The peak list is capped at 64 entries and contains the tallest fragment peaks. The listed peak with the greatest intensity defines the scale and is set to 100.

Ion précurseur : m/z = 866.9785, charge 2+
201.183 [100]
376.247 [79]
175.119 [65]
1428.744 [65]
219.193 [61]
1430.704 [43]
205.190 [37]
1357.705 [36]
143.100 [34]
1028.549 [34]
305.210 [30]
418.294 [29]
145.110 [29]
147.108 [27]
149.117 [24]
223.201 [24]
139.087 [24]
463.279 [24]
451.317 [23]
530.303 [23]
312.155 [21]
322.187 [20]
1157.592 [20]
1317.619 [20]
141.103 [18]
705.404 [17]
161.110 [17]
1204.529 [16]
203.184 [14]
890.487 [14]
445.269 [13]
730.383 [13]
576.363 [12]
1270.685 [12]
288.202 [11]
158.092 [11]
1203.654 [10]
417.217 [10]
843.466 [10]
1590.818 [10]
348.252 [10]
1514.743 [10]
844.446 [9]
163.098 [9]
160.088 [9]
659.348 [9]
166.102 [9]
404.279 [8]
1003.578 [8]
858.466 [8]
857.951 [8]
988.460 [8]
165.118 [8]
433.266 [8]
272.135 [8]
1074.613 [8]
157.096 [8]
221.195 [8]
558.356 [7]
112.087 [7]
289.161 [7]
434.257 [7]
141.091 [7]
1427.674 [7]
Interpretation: [iTRAQ8plex]-ASLEGQLAEIQNR
Probability: 99%
Alternative assignments: none in contention
Monoisotopic mass: 1731.9422 Da
Matched intensity: 39%
Taxon: Acanthochromis polyacanthus
Observed mass: 1731.942 Da
Stretches of unproven order: G5-Q6
Fragment annotation:
201.183 [100] (?)
376.247 [79] (b1)
175.119 [65] (y1)
1428.744 [65] (?)
219.193 [61] (?)
1430.704 [43] (?)
205.190 [37] (?)
1357.705 [36] (y12)
143.100 [34] (?)
1028.549 [34] (y9)
305.210 [30] (whole tag)
418.294 [29] (?)
145.110 [29] (?)
147.108 [27] (?)
149.117 [24] (?)
223.201 [24] (?)
139.087 [24] (?)
463.279 [24] (b2)
451.317 [23] (?)
530.303 [23] (y4)
312.155 [21] (?)
322.187 [20] (?)
1157.592 [20] (y10)
1317.619 [20] (?)
141.103 [18] (?)
705.404 [17] (b4)
161.110 [17] (?)
1204.529 [16] (?)
203.184 [14] (?)
890.487 [14] (b6)
445.269 [13] (b2-18)
730.383 [13] (y6)
576.363 [12] (b3)
1270.685 [12] (y11)
288.202 [11] (?)
158.092 [11] (y1-17)
1203.654 [10] (b9)
417.217 [10] (y3)
843.466 [10] (y7)
1590.818 [10] (?)
348.252 [10] (a1)
1514.743 [10] (?)
844.446 [9] (?)
163.098 [9] (?)
160.088 [9] (?)
659.348 [9] (y5)
166.102 [9] (?)
404.279 [8] (?)
1003.578 [8] (b7)
858.466 [8] (precursor-17^2)
857.951 [8] (?)
988.460 [8] (?)
165.118 [8] (?)
433.266 [8] (?)
272.135 [8] (y2-17)
1074.613 [8] (b8)
157.096 [8] (?)
221.195 [8] (?)
558.356 [7] (b3-18)
112.087 [7] (immonium R-17)
289.161 [7] (y2)
434.257 [7] (?)
141.091 [7] (?)
1427.674 [7] (?)

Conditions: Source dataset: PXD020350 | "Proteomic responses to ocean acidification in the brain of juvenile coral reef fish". Species: Acanthochromis polyacanthus. Sample conditions: material: whole brain; time: juvenile, 5 weeks old; extract: protein, tryptic peptides, SCX fractionated; mixed channels: control and elevated CO2 (short-term, long-term, inter-generational) for sensitive and tolerant parental phenotypes. The digest was prepared with trypsin. Acquisition instrument: Q Exactive HF.